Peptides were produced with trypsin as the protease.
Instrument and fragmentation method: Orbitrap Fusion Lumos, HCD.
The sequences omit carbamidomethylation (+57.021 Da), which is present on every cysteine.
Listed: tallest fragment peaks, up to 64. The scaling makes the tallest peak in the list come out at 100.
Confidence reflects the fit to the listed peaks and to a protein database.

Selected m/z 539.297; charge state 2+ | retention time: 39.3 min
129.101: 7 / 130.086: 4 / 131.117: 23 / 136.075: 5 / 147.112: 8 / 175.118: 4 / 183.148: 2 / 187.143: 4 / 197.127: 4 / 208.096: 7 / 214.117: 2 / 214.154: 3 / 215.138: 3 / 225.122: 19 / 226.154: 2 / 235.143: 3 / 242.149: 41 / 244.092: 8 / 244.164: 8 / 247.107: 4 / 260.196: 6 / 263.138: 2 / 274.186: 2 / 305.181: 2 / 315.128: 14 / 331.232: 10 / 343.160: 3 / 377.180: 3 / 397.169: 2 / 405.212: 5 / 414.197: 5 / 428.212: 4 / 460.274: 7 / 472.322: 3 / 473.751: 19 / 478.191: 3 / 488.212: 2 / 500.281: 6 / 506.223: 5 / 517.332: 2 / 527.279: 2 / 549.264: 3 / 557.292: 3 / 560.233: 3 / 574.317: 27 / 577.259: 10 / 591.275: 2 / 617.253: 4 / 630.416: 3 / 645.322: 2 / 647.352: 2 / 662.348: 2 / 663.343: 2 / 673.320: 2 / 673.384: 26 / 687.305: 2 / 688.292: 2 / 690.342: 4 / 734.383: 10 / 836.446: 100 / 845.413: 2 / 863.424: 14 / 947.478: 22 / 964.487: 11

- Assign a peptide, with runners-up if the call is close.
    LQYVNEALK: confident, 99%

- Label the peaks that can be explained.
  [(147.112, "y1"), (260.196, "y2"), (331.232, "y3"), (460.274, "y4"), (574.317, "y5"), (673.384, "y6"), (836.446, "y7"), (242.149, "b2"), (405.212, "b3"), (129.101, "y1-H2O"), (130.086, "y1-NH3"), (557.292, "y5-NH3"), (947.478, "y8-NH3"), (473.751, "y8-H2O 2+"), (225.122, "b2-NH3"), (214.154, "a2"), (214.117, "internal-VN"), (235.143, "internal-YV-CO"), (244.092, "internal-NE"), (263.138, "internal-YV"), (315.128, "internal-NEA"), (343.160, "internal-VNE"), (377.180, "internal-YVN"), (414.197, "internal-VNEA"), (428.212, "internal-NEAL"), (506.223, "internal-YVNE"), (136.075, "immonium Y")]

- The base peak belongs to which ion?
  The identity of the m/z 836.446 peak is y7: the last 7 residues (YVNEALK), charge 1+.